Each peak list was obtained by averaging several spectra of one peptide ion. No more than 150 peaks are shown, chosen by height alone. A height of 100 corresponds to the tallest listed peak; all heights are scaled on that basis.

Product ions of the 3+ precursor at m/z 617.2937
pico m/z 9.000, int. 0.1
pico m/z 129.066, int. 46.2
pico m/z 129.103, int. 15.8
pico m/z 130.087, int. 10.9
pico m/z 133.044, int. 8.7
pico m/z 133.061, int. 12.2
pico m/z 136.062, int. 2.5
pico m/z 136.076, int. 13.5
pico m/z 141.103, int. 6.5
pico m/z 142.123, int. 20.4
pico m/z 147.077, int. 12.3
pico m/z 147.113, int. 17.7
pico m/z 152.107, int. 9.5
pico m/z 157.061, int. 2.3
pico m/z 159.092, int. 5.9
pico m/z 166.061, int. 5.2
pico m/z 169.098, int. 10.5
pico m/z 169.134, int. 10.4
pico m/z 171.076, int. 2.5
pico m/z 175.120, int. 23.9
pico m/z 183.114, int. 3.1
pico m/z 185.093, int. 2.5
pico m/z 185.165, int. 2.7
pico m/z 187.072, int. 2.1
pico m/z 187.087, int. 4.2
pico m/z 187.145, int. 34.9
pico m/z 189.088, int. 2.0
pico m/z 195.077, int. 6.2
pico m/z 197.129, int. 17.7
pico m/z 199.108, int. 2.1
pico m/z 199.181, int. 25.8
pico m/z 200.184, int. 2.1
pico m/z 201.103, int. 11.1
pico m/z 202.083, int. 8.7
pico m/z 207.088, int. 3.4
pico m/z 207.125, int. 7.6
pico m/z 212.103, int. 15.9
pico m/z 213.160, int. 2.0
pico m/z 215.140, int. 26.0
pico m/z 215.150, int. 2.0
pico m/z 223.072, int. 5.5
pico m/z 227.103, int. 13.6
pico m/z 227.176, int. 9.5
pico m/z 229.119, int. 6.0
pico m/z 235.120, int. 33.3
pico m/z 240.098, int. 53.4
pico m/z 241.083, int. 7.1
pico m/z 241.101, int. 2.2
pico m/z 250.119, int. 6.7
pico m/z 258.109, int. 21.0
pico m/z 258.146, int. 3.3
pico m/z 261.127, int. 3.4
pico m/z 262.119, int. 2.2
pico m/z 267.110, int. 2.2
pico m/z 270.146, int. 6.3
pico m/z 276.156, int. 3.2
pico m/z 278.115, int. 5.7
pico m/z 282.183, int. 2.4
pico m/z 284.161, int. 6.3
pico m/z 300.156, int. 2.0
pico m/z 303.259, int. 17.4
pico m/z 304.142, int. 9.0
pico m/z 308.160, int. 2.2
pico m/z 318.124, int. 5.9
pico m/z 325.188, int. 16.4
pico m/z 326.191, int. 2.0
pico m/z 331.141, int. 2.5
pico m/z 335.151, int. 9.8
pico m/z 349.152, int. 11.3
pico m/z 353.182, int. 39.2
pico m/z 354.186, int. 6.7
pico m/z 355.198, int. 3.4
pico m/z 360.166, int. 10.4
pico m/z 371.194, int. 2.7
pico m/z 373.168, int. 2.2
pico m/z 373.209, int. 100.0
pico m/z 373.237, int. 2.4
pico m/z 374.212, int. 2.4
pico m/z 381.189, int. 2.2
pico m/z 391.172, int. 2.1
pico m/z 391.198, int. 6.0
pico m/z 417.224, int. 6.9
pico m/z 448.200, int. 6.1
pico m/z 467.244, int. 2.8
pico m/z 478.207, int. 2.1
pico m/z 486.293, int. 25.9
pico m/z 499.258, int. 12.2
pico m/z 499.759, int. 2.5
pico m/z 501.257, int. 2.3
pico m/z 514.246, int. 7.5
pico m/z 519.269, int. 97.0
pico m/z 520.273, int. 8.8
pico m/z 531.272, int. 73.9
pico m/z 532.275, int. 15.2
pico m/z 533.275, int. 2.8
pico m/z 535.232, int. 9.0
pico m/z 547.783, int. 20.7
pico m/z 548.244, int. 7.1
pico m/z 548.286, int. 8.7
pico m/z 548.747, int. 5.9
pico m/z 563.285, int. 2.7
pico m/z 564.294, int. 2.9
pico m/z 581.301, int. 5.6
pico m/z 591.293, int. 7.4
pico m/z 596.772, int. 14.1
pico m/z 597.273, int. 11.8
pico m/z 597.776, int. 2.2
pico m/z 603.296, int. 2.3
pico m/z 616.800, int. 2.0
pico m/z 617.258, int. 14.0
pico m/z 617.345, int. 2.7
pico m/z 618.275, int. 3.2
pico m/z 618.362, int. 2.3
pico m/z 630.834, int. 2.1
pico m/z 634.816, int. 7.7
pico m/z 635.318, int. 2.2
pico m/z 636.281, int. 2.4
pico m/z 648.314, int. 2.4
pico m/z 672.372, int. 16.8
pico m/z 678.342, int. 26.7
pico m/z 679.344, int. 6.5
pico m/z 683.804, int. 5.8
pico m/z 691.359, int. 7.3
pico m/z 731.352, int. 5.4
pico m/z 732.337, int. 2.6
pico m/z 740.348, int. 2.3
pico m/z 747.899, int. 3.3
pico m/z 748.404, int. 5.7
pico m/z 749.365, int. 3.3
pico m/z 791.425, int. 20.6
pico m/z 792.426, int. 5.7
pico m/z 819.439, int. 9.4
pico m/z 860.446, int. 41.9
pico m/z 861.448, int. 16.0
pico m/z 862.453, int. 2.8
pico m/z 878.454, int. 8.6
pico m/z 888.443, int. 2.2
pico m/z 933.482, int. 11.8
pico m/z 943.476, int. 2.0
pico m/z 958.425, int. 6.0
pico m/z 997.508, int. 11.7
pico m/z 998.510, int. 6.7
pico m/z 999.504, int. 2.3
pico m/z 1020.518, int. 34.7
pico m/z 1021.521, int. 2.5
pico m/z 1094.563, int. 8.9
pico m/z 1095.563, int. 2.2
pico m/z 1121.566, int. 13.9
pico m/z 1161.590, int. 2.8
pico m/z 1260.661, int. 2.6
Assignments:
* 175.120 = y_1+
* 335.151 = y_2+
* 531.272 = y_4+
* 678.342 = y_5+
* 791.425 = y_6+
* 878.454 = y_7+
* 548.244 = y_8++
* 596.772 = y_9++
* 683.804 = y_11++
* 740.348 = y_12++
* 258.109 = b_2+
* 371.194 = b_3+
* 318.124 = y_2-NH3+
* 514.246 = y_4-NH3+
* 860.446 = y_7-H2O+
* 240.098 = b_2-H2O+
* 241.083 = b_2-NH3+
* 353.182 = b_3-H2O+
* 749.365 = b_13-H2O++
* 133.044 = imm C(cam)
* 241.101 = b_2-H2O+ isotope
* 354.186 = b_3-H2O+ isotope
* 532.275 = y_4+ isotope
* 533.275 = y_4+ 2nd isotope
* 548.747 = y_8++ isotope
* 597.273 = y_9++ isotope
* 597.776 = y_9++ 2nd isotope
* 679.344 = y_5+ isotope
* 792.426 = y_6+ isotope
* 861.448 = y_7-H2O+ isotope
* 862.453 = y_7-H2O+ 2nd isotope
Matches:
1. EQLLSSPH[+79.9663]SLFPVC[+57.0215]R	very high, 99%
Modifications: phosphorylation on H8 and carbamidomethylation on C14; Formula: C78H125N22O26PS; Monoisotopic mass: 1848.8594 Da; Share of listed intensity explained: 29%; Bonds covered: 11 of 14; Species: Escherichia coli

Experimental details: The sample material stems from Escherichia coli. Fragmented using HCD.